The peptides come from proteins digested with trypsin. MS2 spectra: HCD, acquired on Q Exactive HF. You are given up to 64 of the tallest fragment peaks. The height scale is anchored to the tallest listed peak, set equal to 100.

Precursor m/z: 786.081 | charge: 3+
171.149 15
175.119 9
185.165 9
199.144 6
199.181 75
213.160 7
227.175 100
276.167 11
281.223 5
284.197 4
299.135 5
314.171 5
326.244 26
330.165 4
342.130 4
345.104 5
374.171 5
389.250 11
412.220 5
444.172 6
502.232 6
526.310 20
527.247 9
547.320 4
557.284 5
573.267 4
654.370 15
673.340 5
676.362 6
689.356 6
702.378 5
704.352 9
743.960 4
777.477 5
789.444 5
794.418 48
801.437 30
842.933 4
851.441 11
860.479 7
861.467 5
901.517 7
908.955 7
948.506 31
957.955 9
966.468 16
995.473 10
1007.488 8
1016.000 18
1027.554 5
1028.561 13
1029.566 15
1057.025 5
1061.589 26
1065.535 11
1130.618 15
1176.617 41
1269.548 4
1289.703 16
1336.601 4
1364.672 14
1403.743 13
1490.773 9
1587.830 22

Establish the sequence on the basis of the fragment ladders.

The precursor's neutral mass is 2355.221 Da, given m/z 786.081 and charge 3+.

y series, read from the C-terminus, beginning at water plus a proton (19.018):
y1 175.119: +156.101 = R
y2 276.167: +101.048 = T
y3 389.250: +113.083 = L/I
y4 526.310: +137.060 = H
y5 654.370: +128.060 = Q
y6 801.437: +147.067 = F
y7 948.506: +147.069 = F
y8 1061.589: +113.083 = L/I
y9 1176.617: +115.028 = D
y10 1289.703: +113.086 = L/I
y11 1403.743: +114.040 = N
y12 1490.773: +87.030 = S
y13 1587.830: +97.057 = P
Remaining mass between the last y ion and MH+: 768.40 = an unresolved gap

b series, N-terminal residue first, counted from a proton (1.007):
b2 227.175: +226.168 = perhaps L/I + L/I
b3 326.244: +99.069 = V

Across the two ladders, b 326.244 to the complement of y 1587.830: 443.16 = an unresolved gap

From these steps alone: [226.168 Da]V[443.16 Da]PSNLDLFFQHLTR. Leu and Ile weigh the same, so both are written L.

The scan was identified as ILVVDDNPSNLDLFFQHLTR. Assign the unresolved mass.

IL weighs 226.168, for the gap of 226.168.
VDDN weighs 443.165, for the gap of 443.16.
The whole peptide comes to 2355.222 Da, against 2355.221 measured.

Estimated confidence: secure, 99%
Peak assignments: b2 at 227.175, a2 at 199.181, y13 2+ at 794.418, y9 at 1176.617, y7 at 948.506, y6 at 801.437, y8 at 1061.589, b3 at 326.244, y13 at 1587.830, y4 at 526.310, y17 2+ at 1016.000, y10 at 1289.703, y16 2+ at 966.468, internal-VV-CO at 171.149, y5 at 654.370, y11 at 1403.743, y3 at 389.250, y18 2+ at 1065.535, y2 at 276.167, y14 2+ at 851.441, internal-PSNLD at 527.247, internal-LV-CO at 185.165, y12 at 1490.773, y1 at 175.119, y16-NH3 2+ at 957.955, y17-NH3 2+ at 1007.488, internal-LV at 213.160, y15 2+ at 908.955, internal-VDDN at 444.172, internal-VV at 199.144, y18-NH3 2+ at 1057.025, internal-NPS at 299.135, internal-VVD at 314.171, internal-DDN at 345.104, internal-PSNL at 412.220, y11 2+ at 702.378, y14-NH3 2+ at 842.933